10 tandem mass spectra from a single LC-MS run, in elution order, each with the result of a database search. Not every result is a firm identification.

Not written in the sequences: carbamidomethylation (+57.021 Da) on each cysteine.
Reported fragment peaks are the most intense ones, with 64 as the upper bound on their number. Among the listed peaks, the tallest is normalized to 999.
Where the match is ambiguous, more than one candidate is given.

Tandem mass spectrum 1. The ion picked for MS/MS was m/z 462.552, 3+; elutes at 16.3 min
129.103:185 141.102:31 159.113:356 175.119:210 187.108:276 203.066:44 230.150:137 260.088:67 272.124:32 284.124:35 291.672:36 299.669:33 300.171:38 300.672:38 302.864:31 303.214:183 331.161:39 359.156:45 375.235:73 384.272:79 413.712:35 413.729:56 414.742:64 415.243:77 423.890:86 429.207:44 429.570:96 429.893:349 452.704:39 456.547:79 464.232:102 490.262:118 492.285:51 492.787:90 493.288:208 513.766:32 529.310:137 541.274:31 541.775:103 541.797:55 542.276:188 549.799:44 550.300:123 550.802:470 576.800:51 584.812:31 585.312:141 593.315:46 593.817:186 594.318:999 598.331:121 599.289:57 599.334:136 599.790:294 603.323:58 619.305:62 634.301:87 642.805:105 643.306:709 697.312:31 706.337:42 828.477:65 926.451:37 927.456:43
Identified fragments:
175.119 y1 +R
375.235 y3 +SI
490.262 y4 +D
619.305 y5 +E
706.337 y6 +S
384.272 b3 +VRK
452.704 y8-H3PO4(2+)
291.672 b5-H3PO4(2+)
429.893 p-H3PO4(3+)
456.547 p-H2O(3+)
Best match: VRKS(ph)ESEDSIR 0.90
Monoisotopic mass: 1384.6348 Da
Intensity explained: 14%
Bonds covered: 6 of 10
Organism: Homo sapiens
Order not shown by the fragments: V1-K3, S4-E5, S9-I10

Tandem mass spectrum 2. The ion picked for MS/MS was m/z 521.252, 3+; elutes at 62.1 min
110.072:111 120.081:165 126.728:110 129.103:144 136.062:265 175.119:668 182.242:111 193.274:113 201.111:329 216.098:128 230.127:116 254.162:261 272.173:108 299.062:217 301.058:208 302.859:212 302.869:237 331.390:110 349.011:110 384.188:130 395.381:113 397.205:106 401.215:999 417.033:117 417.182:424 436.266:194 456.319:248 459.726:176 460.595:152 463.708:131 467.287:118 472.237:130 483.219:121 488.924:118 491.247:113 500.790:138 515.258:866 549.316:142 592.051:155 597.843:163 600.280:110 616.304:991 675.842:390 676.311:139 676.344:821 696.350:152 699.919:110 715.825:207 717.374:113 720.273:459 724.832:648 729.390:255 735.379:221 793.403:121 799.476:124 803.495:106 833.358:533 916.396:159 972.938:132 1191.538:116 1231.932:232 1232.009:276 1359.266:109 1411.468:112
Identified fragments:
175.119 y1 +R
401.215 y3 +PE
201.111 y3(2+)
515.258 y4 +N
616.304 y5 +T
729.390 y6 +L
676.311 y11(2+)
724.832 y12(2+) +P
833.358 b7
417.182 b7(2+)
384.188 y3-NH3
675.842 y12-H3PO4(2+)
715.825 y12-H2O(2+)
436.266 b4-H3PO4
735.379 b7-H3PO4
216.098 int. TN
254.162 int. PR
720.273 int. PRS(ph)PSD
Best match: IPRS(ph)PSDLTNPER 0.95
Monoisotopic mass: 1560.7297 Da
Intensity explained: 52%
Bonds covered: 7 of 12
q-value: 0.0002
Organism: Homo sapiens
Order not shown by the fragments: R3-D7, P11-E12

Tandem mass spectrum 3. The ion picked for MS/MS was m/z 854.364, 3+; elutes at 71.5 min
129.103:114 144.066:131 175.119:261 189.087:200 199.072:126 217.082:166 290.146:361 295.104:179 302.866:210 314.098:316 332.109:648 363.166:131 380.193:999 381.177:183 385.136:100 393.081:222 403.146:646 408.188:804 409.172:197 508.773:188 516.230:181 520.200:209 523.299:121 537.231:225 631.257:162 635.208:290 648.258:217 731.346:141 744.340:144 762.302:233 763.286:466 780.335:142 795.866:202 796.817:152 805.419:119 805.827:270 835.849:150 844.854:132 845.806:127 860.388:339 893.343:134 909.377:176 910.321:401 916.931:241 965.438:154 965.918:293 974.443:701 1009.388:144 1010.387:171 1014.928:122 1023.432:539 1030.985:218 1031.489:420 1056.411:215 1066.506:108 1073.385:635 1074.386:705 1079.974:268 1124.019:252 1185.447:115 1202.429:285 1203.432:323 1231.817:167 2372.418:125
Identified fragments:
175.119 y1 +R
523.299 y5
508.773 y9(2+)
780.335 y14(2+)
844.854 y15(2+) +E
909.377 y16(2+) +E
965.918 y17(2+) +L
1023.432 y18(2+) +D
1079.974 y19(2+) +L
217.082 b2 +DT
332.109 b3 +D
403.146 b4 +A
516.230 b5 +L
631.257 b6 +D
744.340 b7 +L
731.346 y14-H3PO4(2+)
795.866 y15-H3PO4(2+)
835.849 y15-H2O(2+)
860.388 y16-H3PO4(2+)
916.931 y17-H3PO4(2+)
974.443 y18-H3PO4(2+)
1014.928 y18-NH3(2+)
1030.985 y19-H3PO4(2+)
1066.506 y20-H3PO4(2+)
1124.019 y21-H3PO4(2+)
199.072 b2-H2O
314.098 b3-H2O
385.136 b4-H2O
189.087 a2
1031.489 y19-H3PO4(2+) 13C
Best match: DTDALDLEES(ph)SSSDHAERPPGPR 0.25; or DTDALDLEESSSS(ph)DHAERPPGPR 0.25; or DTDALDLEESS(ph)SSDHAERPPGPR 0.25; or DTDALDLEESSS(ph)SDHAERPPGPR 0.20
Organism: Homo sapiens

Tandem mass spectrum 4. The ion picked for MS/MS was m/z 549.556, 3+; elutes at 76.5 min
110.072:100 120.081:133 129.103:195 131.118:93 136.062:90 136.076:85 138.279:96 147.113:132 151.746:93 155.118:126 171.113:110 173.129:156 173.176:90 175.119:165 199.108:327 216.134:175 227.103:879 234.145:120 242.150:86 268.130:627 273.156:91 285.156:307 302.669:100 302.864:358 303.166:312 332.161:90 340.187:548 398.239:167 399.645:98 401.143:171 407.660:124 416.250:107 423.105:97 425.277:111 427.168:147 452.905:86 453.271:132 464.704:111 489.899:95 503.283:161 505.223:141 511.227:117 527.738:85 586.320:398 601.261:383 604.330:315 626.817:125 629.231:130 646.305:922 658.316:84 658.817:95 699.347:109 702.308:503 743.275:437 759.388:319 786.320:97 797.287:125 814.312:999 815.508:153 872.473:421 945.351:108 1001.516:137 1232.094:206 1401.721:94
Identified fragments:
147.113 y1 +K
234.145 y2 +S
401.143 y3 +S(ph)
601.261 y5 +SL
702.308 y6 +T
629.231 b5
743.275 b6 +N
814.312 b7 +A
407.660 b7(2+)
945.351 b8 +M
129.103 y1-H2O
216.134 y2-H2O
303.166 y3-H3PO4
416.250 y4-H3PO4
503.283 y5-H3PO4
604.330 y6-H3PO4
302.669 y6-H3PO4(2+)
797.287 b7-NH3
786.320 a7
110.072 H immonium
120.081 F immonium
Best match: DNDHFNAMTSLS(ph)SK 0.85; or DNDHFNAMTSLSS(ph)K 0.10
Monoisotopic mass: 1645.6444 Da
Intensity explained: 36%
Bonds covered: 8 of 13
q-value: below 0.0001
Organism: Homo sapiens
Order not shown by the fragments: D1-F5, S10-L11

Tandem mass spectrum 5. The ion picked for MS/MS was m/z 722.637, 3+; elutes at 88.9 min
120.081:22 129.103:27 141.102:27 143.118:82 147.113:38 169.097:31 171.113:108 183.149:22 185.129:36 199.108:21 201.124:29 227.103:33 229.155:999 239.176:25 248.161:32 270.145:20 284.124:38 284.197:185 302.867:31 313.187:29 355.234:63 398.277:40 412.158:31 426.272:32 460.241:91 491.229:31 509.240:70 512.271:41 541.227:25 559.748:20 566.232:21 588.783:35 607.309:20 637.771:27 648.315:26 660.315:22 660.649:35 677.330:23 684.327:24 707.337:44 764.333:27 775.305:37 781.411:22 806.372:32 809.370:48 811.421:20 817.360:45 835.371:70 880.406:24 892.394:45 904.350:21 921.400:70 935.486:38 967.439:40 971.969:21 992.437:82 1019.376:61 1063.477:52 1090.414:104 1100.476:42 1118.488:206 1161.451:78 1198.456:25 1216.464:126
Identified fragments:
147.113 y1 +K
248.161 y2 +T
460.241 y4 +PD
607.309 y5 +F
809.370 y7 +DS
880.406 y8 +A
967.439 y9 +S
129.103 y1-H2O
120.081 F immonium
Best match: QFTQS(ph)PETEASADSFPDTK 0.80

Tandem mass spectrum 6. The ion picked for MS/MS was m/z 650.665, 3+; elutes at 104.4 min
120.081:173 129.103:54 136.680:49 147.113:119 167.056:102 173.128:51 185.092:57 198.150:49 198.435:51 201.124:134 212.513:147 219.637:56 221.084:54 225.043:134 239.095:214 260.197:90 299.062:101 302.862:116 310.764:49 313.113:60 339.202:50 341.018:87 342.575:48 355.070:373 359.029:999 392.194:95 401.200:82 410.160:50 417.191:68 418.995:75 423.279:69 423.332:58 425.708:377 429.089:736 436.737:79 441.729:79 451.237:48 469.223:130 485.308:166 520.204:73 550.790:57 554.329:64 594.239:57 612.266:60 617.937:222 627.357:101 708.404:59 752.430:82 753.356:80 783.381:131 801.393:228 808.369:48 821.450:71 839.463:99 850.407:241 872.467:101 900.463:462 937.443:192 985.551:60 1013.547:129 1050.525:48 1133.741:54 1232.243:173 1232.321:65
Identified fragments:
147.113 y1 +K
260.197 y2 +L
485.308 y5 +PGA
753.356 y7 +TS(ph)
850.407 y8 +P
425.708 y8(2+)
937.443 y9 +S
469.223 y9(2+)
1050.525 y10 +I
417.191 b3 +MER
801.393 b7
401.200 b7(2+)
900.463 b8 +V
1013.547 b9 +I
550.790 b10(2+) +S
129.103 y1-H2O
554.329 y6-H3PO4
752.430 y8-H3PO4
839.463 y9-H3PO4
783.381 b7-H2O
392.194 b7-H2O(2+)
441.729 b8-H2O(2+)
872.467 a8
985.551 a9
339.202 int. PGAL
Best match: MERPSISVISPTS(ph)PGALK 0.95
Monoisotopic mass: 1948.9693 Da
Intensity explained: 39%
Bonds covered: 9 of 17
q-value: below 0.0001
Organism: Homo sapiens
Order not shown by the fragments: M1-R3, P4-S7, T12-S13, P14-A16

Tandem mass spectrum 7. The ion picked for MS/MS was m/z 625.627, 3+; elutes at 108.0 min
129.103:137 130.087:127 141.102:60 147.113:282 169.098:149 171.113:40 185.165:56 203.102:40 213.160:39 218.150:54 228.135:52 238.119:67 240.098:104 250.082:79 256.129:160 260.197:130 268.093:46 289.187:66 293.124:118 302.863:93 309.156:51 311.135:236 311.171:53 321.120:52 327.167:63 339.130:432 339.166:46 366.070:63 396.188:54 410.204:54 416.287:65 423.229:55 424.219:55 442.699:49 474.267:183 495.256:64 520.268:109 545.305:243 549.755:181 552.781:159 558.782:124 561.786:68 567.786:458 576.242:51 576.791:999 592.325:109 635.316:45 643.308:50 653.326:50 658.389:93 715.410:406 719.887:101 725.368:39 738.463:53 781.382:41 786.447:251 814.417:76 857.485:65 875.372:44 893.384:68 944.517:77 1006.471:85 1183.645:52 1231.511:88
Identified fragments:
147.113 y1 +K
218.150 y2 +A
289.187 y3 +A
474.267 y5 +GQ
545.305 y6 +A
658.389 y7 +L
715.410 y8 +G
786.447 y9 +A
857.485 y10 +A
944.517 y11 +S
1183.645 y14 +PAA
592.325 y14(2+)
719.887 y17(2+) +PAS
366.070 b3 +(pyro)-QS(ph)S
129.103 y1-H2O
130.087 y1-NH3
268.093 b3-H3PO4
339.130 b4-H3PO4
238.119 int. SAP-H2O
256.129 int. SAP
327.167 int. SAPA
424.219 int. PASPA
495.256 int. PASPAA
Best match: (pyro)-QS(ph)SAPASPAASAAGLAGQAAK 0.60; or (pyro)-QSS(ph)APASPAASAAGLAGQAAK 0.35

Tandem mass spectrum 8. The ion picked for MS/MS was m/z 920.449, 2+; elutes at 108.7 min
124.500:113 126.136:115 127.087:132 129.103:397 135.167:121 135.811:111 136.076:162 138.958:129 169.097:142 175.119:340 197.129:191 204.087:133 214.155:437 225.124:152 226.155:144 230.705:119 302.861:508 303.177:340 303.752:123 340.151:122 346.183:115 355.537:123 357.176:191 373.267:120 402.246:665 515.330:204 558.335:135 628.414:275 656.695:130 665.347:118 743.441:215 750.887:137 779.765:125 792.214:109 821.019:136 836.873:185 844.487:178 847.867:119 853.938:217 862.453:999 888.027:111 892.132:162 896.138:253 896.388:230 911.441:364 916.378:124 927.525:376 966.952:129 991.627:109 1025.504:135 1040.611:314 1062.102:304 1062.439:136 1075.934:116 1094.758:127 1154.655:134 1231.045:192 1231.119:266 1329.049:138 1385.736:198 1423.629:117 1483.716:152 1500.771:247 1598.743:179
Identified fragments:
175.119 y1 +R
303.177 y2 +Q
402.246 y3 +V
515.330 y4 +I
628.414 y5 +L
743.441 y6 +D
844.487 y7 +T
1025.504 y8 +T(ph)
1483.716 y13
1598.743 y14 +D
357.176 b3 +QID
927.525 y8-H3PO4
1040.611 y9-H3PO4
1154.655 y10-H3PO4
1385.736 y13-H3PO4
1500.771 y14-H3PO4
750.887 y14-H3PO4(2+)
225.124 b2-NH3
340.151 b3-NH3
214.155 a2
911.441 p-H2O(2+)
Best match: QIDSGSNLT(ph)TDLIVQR 0.95
Monoisotopic mass: 1838.8775 Da
Intensity explained: 41%
Bonds covered: 10 of 15
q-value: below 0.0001
Organism: Homo sapiens
Order not shown by the fragments: Q1-I2, S4-L8

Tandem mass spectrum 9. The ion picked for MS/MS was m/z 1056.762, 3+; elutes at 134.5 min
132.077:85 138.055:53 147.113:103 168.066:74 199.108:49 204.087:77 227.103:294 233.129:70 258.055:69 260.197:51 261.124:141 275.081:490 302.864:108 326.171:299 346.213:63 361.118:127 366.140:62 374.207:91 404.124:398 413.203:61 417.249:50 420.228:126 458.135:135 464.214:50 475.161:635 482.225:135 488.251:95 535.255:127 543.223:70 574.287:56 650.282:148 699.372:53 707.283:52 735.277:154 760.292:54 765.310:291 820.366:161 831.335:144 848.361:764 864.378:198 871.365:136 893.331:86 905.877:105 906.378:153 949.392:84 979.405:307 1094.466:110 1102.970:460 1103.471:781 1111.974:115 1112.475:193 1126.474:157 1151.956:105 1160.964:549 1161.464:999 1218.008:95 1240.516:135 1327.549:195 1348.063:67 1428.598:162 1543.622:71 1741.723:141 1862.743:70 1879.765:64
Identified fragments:
147.113 y1 +K
260.197 y2 +L
420.228 y3 +C
535.255 y4 +D
650.282 y5 +D
765.310 y6 +D
864.378 y7 +V
979.405 y8 +D
1126.474 y9 +F
1240.516 y10 +N
1327.549 y11 +S
1428.598 y12 +T
1543.622 y13 +D
1741.723 y15 +PT
871.365 y15(2+)
1160.964 y20(2+)
275.081 b2 +NC
404.124 b3 +E
475.161 b4 +A
735.277 b6 +PY
848.361 b7 +I
905.877 y16-H3PO4(2+)
949.392 y17-H3PO4(2+)
1111.974 y20-H3PO4(2+)
1151.956 y20-H2O(2+)
258.055 b2-NH3
458.135 b4-NH3
831.335 b7-NH3
707.283 a6
820.366 a7
199.108 int. PT
227.103 int. PE
233.129 int. PY-CO
261.124 int. PY
326.171 int. PEV
361.118 int. CEA
374.207 int. PYI
413.203 int. PEVS
699.372 int. PYIPEV
906.378 y16-H3PO4(2+) 13C
1112.475 y20-H3PO4(2+) 13C
1161.464 y20(2+) 13C
Best match: NCEAPYIPEVSS(ph)PTDTSNFDVDDDCLK 0.95
Monoisotopic mass: 3167.2625 Da
Intensity explained: 76%
Bonds covered: 19 of 26
Organism: Homo sapiens
Order not shown by the fragments: N1-C2, P5-Y6, P8-S12, P13-T14

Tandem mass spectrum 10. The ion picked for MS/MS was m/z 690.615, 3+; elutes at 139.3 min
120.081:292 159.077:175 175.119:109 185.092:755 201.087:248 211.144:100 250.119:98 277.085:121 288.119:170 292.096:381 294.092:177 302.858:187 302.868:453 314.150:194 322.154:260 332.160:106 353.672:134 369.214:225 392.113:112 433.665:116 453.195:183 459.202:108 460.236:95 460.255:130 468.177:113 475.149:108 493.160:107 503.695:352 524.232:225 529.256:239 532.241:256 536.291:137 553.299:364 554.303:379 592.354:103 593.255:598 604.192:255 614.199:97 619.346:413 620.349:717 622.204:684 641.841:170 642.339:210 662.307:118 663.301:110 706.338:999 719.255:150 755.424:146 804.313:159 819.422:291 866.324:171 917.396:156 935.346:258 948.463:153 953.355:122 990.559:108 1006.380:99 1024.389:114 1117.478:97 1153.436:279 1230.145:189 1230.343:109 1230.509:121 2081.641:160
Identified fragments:
175.119 y1 +R
322.154 y2 +M(ox)
453.195 y3 +M
524.232 y4 +A
804.313 y6 +LS(ph)
917.396 y7 +L
459.202 y7(2+)
1117.478 y9 +AE
277.085 b2 +M(ox)E
392.113 b3 +D
493.160 b4 +T
622.204 b5 +E
719.255 b6 +P
866.324 b7 +F
953.355 b8 +S
1024.389 b9 +A
1153.436 b10 +E
460.236 y4-CH4SO
593.255 y5-H3PO4
706.338 y6-H3PO4
353.672 y6-H3PO4(2+)
819.422 y7-H3PO4
948.463 y8-H3PO4
475.149 b4-H2O
604.192 b5-H2O
935.346 b8-H2O
1006.380 b9-H2O
159.077 int. SA
201.087 int. AE
288.119 int. SAE
314.150 int. PFS-H2O
332.160 int. PFS
532.241 int. PFSAE
120.081 F immonium
Best match: M(ox)EDTEPFSAELLS(ph)AMM(ox)R 0.95
Monoisotopic mass: 2068.8193 Da
Intensity explained: 52%
Bonds covered: 14 of 16
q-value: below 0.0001
Organism: Homo sapiens
Order not shown by the fragments: M1-E2, L12-S13

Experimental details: Biological source: Homo sapiens. Postmortem brain regions affected in the limbic stage of Alzheimer's disease (Braak III-IV) were compared with control brains by global proteomics, acetylation stoichiometry and phosphoproteomics. The regions are total hippocampus, CA1, entorhinal cortex and perirhinal cortex. Only 7 runs are deposited here, all from Alzheimer's disease tissue, mostly phosphoproteome runs. The sample: material: brain tissue, entorhinal cortex; clinical group: Alzheimer's disease (Braak stage III-IV); extract: Fe(III)-IMAC phosphopeptide enrichment. For digestion, trypsin was used. Acquisition: HCD on Q Exactive HF.